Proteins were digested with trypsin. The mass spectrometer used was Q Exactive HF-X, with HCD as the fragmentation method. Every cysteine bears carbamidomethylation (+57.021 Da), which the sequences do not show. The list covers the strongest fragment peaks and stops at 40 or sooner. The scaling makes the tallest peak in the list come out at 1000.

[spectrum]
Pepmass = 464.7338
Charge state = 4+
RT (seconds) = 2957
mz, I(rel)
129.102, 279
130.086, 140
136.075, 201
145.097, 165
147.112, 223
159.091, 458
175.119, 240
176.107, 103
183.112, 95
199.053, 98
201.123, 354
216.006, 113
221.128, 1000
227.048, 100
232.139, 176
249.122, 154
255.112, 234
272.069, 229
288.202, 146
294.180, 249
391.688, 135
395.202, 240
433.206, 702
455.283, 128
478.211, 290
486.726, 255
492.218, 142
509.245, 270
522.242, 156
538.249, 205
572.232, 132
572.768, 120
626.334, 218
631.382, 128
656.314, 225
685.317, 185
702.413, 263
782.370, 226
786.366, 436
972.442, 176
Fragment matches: b4 = 509.245 | y1 = 175.119 | immonium Y = 136.075 | y2 = 288.202
Matches:
- M[+15.9949]FLTYDKPHQYQLR: 0.60